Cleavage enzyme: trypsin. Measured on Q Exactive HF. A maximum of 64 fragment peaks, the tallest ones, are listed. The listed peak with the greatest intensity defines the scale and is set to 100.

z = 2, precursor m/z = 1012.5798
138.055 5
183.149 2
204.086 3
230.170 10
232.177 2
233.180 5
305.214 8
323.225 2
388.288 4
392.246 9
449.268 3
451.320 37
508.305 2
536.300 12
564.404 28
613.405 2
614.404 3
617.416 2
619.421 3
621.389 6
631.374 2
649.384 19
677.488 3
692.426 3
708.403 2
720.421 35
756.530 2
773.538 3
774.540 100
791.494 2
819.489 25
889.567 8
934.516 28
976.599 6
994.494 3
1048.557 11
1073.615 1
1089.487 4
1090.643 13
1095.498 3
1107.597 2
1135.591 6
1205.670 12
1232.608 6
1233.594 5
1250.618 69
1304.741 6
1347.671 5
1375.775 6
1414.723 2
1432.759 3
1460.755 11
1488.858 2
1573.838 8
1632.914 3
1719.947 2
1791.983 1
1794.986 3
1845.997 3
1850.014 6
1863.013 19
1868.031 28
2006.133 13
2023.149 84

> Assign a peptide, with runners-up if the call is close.
[TMTpro]-SGSLAVDNSDPILK[TMTpro]
Est. probability: 99%
Alternative assignments: none

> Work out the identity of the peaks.
cleaved tag at 305.214; b1 at 392.246; b2 at 449.268; y1 at 451.320; a3 at 508.305; b3 at 536.300; y2 at 564.404; a4 at 621.389; b4-H2O at 631.374; b4 at 649.384; y3 at 677.488; a5 at 692.426; b5 at 720.421; y4-H2O at 756.530; y4 at 774.540; a6 at 791.494; b6 at 819.489; y5 at 889.567; b7 at 934.516; y6 at 976.599; b8 at 1048.557; y7-NH3 at 1073.615; y7 at 1090.643; a9 at 1107.597; b9 at 1135.591; y8 at 1205.670; b10-H2O at 1232.608; b10-NH3 at 1233.594; b10 at 1250.618; y9 at 1304.741; b11 at 1347.671; y10 at 1375.775; a12 at 1432.759; b12 at 1460.755; y11 at 1488.858; b13 at 1573.838; y13 at 1632.914

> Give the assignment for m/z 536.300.
The annotation at m/z 536.300 is b3, which stands for the first 3 residues (SGS), charge 1+.

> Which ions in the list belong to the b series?
b1, b2, b3, b4, b5, b6, b7, b8, b9, b10, b11, b12 and b13.

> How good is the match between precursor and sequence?
Against the calculated m/z of 1012.5796, the error is +0.2 ppm.

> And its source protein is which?
Glycogen debranching enzyme (Agl, A6HVA9), residues 876 to 889.